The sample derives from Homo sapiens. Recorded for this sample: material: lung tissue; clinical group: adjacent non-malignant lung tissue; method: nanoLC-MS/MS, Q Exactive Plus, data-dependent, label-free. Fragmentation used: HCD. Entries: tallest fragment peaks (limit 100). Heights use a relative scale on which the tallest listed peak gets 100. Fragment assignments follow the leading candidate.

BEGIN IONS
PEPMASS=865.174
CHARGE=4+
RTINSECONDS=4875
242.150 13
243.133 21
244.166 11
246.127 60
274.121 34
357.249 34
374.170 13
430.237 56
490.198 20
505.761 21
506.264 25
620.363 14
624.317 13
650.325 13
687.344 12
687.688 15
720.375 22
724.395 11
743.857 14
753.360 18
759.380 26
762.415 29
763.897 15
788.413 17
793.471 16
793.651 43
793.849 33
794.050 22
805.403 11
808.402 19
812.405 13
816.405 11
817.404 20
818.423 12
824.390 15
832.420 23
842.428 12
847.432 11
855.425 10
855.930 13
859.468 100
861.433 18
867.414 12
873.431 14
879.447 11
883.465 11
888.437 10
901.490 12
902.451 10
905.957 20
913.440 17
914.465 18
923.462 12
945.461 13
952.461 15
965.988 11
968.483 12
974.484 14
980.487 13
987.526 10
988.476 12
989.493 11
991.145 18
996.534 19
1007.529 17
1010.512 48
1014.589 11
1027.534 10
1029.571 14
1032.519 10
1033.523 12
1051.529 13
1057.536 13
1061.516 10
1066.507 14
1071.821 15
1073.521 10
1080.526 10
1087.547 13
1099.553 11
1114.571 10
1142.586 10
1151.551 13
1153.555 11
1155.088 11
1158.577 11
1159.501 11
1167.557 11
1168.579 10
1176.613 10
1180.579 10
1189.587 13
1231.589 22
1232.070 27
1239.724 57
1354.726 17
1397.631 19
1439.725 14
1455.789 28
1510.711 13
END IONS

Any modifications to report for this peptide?
None.

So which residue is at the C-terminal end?
Arginine, symbol R.

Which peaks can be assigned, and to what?
y6 at 762.415, y7 at 859.468, y7 2+ at 430.237, y8 at 996.534, y12 at 1439.725, y12 2+ at 720.375, y13 2+ at 763.897, y14 2+ at 832.420, y15 2+ at 905.957, y16 2+ at 974.484, y17 3+ at 687.688, y20 2+ at 1189.587, y23 3+ at 902.451, y24 3+ at 945.461, y25 3+ at 991.145, b2 at 243.133, b3 at 374.170, b5 at 624.317, b6 at 753.360, b7 at 824.390, b8 at 952.461, b9 at 1080.526, b10 at 1151.551, b12 at 1397.631, b13 at 1510.711, b20 2+ at 1167.557, b21 2+ at 1231.589, y7-NH3 at 842.428, y16-NH3 2+ at 965.988, y20-H2O 2+ at 1180.579

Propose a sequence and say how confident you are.
LEMIHEAQQAMDIHFHSPAFQHPPTEFIR
Estimated confidence: probable, 90%
Could also be: none in contention

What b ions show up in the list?
b2, b3, b5, b6, b7, b8, b9, b10, b12, b13, b20 and b21.